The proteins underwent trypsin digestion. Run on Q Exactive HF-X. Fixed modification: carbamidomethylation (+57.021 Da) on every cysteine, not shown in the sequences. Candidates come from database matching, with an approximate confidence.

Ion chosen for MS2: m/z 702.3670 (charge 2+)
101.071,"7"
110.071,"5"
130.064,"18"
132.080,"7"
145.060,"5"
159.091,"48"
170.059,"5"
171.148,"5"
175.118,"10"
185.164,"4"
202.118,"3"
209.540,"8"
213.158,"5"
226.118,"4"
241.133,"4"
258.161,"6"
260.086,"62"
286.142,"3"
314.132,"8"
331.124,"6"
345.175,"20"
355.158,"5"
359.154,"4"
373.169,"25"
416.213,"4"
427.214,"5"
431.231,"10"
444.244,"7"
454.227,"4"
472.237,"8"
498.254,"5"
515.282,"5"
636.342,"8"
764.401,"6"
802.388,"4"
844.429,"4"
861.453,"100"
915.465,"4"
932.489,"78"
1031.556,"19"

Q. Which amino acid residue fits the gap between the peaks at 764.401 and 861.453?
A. The gap comes to 97.052. The residue that fits is proline (P), residue mass 97.053.

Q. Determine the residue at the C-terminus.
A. The residue is arginine (R).

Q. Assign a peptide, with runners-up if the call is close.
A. SGDLVAPQGSIGFR (0.99)

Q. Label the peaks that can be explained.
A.
175.118 → y1 +R
636.342 → y6
764.401 → y7 +Q
861.453 → y8 +P
431.231 → y8++
932.489 → y9 +A
1031.556 → y10 +V
145.060 → b2 +SG
260.086 → b3 +D
373.169 → b4 +L
472.237 → b5 +V
844.429 → y8-NH3
915.465 → y9-NH3
355.158 → b4-H2O
454.227 → b5-H2O
345.175 → a4
444.244 → a5
185.164 → internal LV-CO
213.158 → internal LV
226.118 → internal PQ
101.071 → imm(Q)

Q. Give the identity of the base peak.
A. That peak, m/z 861.453, is y8: the last 8 residues (PQGSIGFR), charge 1+.